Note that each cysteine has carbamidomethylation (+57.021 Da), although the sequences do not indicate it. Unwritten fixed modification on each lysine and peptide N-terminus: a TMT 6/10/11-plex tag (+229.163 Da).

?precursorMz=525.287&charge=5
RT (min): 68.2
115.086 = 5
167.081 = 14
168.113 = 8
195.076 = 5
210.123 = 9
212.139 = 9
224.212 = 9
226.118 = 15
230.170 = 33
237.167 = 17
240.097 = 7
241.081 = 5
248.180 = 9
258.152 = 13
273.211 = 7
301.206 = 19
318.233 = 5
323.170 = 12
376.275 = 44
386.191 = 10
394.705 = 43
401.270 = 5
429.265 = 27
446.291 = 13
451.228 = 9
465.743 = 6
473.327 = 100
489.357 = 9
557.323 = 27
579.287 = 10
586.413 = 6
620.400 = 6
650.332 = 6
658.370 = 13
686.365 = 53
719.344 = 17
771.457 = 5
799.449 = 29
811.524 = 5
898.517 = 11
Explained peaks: {"y1": 376.28, "y2": 473.33, "y2^2+": 237.17, "y3": 586.41, "y5": 811.52, "b1": 301.21, "b2": 429.27, "b3": 557.32, "b4": 686.37, "b5": 799.45, "b6": 898.52, "a1": 273.21, "a2": 401.27, "a4": 658.37, "a5": 771.46, "PQ internal": 226.12, "PPQ internal": 323.17, "PPQQ internal": 451.23, "PPQQQ internal": 579.29, "intact tag": 230.17}
Plausible peptides: {"AQQELVPPQQQAS(+79.97)PPQLPK": "almost certain, 99%"}
Mods: phosphorylation on S13
Formula: C108[13C]8H191N28[15N]2O36P
Theoretical neutral mass: 2621.3984 Da
Bonds covered: 10 of 18
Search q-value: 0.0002
Protein's organism: Homo sapiens
Measured neutral mass: 2621.399 Da
Residues whose order the peaks leave open: P7-P14, P15-Q16

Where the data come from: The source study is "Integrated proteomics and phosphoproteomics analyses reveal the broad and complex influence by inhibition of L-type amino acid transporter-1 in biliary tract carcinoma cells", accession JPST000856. The sample under study is from Homo sapiens. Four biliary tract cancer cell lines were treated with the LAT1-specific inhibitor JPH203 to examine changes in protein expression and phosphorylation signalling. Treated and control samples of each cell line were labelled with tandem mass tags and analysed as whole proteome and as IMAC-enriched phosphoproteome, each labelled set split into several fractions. The sample: strain: KKU-100; material: biliary tract cancer cells; extract: IMAC phosphopeptide enrichment. The proteins were cleaved with trypsin. The experiment used Q Exactive as its mass spectrometer.